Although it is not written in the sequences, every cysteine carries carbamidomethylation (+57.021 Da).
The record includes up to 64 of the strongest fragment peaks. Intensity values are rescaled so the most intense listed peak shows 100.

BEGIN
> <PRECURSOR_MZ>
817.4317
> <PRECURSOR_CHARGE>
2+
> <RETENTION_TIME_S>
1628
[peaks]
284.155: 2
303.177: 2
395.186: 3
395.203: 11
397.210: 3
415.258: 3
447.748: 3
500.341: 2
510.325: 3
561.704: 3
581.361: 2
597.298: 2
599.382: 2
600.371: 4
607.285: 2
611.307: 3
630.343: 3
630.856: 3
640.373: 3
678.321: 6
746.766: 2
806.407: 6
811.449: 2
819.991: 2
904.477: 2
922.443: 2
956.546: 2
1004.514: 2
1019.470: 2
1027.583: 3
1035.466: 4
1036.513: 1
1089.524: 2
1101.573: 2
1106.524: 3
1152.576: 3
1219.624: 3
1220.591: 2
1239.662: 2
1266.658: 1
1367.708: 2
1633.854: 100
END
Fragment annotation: p 1633.854; y3 395.203; y6 678.321; y7 806.407; y11 1219.624; b4 415.258; y10 1106.524; b10 1027.583; b5-H2O 510.325; y5 607.285; b12 1239.662; b6 599.382; b6-H2O 581.361; b9 956.546
Leading candidate: STLILANDKAPN[Deamidated]GYR, 0.98
Modifications: deamidation on N12 | Theoretical neutral mass: 1632.8471 Da | Mass error: +1.0 ppm | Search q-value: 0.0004 | Neutral mass: 1632.849 Da

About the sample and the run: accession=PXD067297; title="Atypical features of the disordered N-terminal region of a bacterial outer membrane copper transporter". Sample species: Caulobacter vibrioides NA1000. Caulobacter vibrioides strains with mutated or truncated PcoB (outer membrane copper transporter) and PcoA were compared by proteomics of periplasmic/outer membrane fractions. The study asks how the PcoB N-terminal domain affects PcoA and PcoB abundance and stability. Recorded for this sample: strain: NA1000; medium: PYE. The digesting enzyme was trypsin. Which instrument? timsTOF Pro.